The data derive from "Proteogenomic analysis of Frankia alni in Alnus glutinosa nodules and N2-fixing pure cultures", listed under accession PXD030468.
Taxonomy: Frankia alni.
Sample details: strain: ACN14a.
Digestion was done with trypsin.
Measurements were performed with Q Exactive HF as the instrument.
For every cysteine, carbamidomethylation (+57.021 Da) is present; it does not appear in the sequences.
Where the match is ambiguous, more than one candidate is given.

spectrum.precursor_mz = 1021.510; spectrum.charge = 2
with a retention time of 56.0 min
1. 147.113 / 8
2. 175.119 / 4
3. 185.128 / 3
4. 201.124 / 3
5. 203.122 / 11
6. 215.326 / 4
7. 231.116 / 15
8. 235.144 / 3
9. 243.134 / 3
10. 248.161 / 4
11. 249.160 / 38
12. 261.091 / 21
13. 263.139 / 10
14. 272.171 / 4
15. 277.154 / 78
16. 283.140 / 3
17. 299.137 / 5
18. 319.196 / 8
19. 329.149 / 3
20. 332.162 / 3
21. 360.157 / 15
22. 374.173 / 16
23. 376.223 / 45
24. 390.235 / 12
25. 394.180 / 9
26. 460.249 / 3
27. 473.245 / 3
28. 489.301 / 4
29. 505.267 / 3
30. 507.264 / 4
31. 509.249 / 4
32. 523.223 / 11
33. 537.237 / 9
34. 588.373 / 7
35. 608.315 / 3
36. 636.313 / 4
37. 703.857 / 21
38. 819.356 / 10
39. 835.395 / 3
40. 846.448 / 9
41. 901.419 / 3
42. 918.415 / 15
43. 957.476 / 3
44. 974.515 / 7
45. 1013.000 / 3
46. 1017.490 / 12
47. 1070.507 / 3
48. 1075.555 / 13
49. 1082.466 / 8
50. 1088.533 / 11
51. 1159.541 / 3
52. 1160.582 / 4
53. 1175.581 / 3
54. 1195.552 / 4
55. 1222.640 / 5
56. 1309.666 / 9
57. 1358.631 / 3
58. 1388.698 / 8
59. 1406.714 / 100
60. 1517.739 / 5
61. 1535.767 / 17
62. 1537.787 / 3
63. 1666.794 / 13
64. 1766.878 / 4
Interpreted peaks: y1 +K at 147.113 | y2 +T at 248.161 | y3 +A at 319.196 | y4 +A at 390.235 | y5 +V at 489.301 | y6 +V at 588.373 | y8 +EE at 846.448 | y9 +Q at 974.515 | y10 +T at 1075.555 | y11 +F at 1222.640 | y12 +S at 1309.666 | y13 +P at 1406.714 | y13++ at 703.857 | y14 +E at 1535.767 | y15 +M at 1666.794 | b2 +IY at 277.154 | b3 +V at 376.223 | b4 +M at 507.264 | b5 +E at 636.313 | y9-NH3 at 957.476 | y13-H2O at 1388.698 | y14-H2O at 1517.739 | a2 at 249.160 | a5 at 608.315 | prec-NH3++ at 1013.000 | internal VM-CO at 203.122 | internal VM at 231.116 | internal YV-CO at 235.144 | internal ME at 261.091 | internal YV at 263.139 | internal PSF at 332.162 | internal VME at 360.157 | internal YVM at 394.180 | internal YVME at 523.223
Potential peptides:
  IYVMEPSFTQEEVVAATK | 0.99
Mods: none | Chemical formula: C92H144N20O30S | Intensity explained: 77% | From protein: Branched-chain-amino-acid aminotransferase (ilvE, Q0RDJ5) | Protein's organism: Frankia alni | Precursor neutral mass: 2041.005 Da | Order taken from the database: I1-Y2